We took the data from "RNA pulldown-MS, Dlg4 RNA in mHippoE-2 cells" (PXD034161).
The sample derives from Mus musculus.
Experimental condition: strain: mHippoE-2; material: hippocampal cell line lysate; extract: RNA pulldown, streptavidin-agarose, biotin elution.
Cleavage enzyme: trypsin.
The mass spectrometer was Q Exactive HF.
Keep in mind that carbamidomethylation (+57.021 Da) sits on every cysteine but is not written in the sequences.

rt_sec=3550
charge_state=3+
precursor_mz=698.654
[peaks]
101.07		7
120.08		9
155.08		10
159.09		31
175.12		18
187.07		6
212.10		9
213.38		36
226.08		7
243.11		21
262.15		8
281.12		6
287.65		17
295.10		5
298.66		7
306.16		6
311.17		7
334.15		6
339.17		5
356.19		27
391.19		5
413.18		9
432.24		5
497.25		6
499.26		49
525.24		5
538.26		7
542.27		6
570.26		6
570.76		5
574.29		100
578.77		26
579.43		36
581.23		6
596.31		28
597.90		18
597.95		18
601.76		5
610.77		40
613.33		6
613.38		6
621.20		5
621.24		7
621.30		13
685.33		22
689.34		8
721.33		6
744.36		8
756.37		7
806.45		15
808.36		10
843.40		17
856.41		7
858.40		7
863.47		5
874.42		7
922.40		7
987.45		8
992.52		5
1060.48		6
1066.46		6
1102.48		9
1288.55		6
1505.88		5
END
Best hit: QNLWFANPGGSNSM(+15.99)PSQSR - 99%
Modifications: oxidation on M14
Bonds covered: 12 of 18
Source protein: Protein Smaug homolog 2 (Samd4b, Q80XS6)
Residues: 609-627
Explained peaks: 175.12 y1, 262.15 y2, 574.29 y5, 287.65 y5^2, 721.33 y6, 808.36 y7, 922.40 y8, 1066.46 y10, 610.77 y12^2, 243.11 b2, 356.19 b3, 542.27 b4, 689.34 b5, 874.42 b7, 744.36 y7-64, 858.40 y8-64, 578.77 y12-64^2, 601.76 y12-18^2, 226.08 b2-17, 339.17 b3-17, 525.24 b4-17, 856.41 b7-18, 101.07 a1, 155.08 PG internal, 212.10 NP internal, 306.16 WF-28 internal, 334.15 WF internal, 413.18 PGGSN internal, 120.08 F immonium, 159.09 W immonium
Probably co-isolated: RVQDPPLGEDGSSAFFSER [z=3] - 391.19 y3, 499.26 b4, 538.26 y4, 596.31 b5, 685.33 y5, 756.37 y6, 806.45 b7, 843.40 y7, 863.47 b8, 987.45 y9, 992.52 b9, 1102.48 y10, 1288.55 y12